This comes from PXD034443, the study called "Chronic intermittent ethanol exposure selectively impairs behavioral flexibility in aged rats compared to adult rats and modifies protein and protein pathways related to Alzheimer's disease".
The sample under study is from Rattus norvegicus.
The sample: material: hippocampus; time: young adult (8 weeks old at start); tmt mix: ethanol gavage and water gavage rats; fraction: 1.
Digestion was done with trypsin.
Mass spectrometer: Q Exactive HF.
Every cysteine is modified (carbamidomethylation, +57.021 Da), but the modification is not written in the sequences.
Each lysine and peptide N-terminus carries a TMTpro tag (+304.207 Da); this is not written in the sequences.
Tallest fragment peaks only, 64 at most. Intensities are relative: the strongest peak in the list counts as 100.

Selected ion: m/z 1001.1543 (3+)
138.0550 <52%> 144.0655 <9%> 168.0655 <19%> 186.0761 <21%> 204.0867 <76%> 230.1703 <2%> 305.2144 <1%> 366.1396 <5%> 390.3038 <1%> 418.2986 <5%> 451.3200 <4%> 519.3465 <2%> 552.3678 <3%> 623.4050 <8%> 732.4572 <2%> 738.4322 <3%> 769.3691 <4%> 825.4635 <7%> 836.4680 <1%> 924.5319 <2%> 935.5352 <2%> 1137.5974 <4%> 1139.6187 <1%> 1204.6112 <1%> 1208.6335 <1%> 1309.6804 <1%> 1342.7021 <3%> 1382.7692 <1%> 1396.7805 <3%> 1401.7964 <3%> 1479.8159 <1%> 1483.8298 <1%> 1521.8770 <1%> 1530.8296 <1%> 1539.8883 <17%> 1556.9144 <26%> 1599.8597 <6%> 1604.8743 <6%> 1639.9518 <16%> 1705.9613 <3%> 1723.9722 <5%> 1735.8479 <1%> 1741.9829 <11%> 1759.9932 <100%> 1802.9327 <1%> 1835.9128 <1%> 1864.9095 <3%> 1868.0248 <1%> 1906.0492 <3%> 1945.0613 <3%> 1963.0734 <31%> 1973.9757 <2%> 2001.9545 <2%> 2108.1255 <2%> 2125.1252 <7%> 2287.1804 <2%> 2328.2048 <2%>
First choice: ITN[Glycan:HexNAc4Hex3Fuc1]VSDATK (prob. 90%)
Mods: an N-glycan of composition HexNAc4Hex3Fuc1 on N3 | Calculated monoisotopic mass: 3000.4405 Da | Precursor mass error: +0.2 ppm | Bonds covered: 8 of 8 | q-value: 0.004 | Measured neutral mass: 3000.441 Da | Residues the ladder does not order: none
Peak identities: 451.3200 y1 +K, 552.3678 y2 +T, 623.4050 y3 +A, 738.4322 y4 +D, 825.4635 y5 +S, 924.5319 y6 +V, 1139.6187 y8 +TN, 418.2986 b1 +I, 519.3465 b2 +T, 732.4572 b4 +NV, 390.3038 a1, 138.0550 oxonium HexNAc fragment, 144.0655 oxonium HexNAc fragment, 168.0655 oxonium HexNAc-2H2O, 186.0761 oxonium HexNAc-H2O, 204.0867 oxonium HexNAc, 366.1396 oxonium HexHexNAc, 1556.9144 Y0, 1759.9932 Y1, 1906.0492 Y1+Fuc, 1963.0734 Y2, 2125.1252 Y3, 2287.1804 Y4, 305.2144 intact tag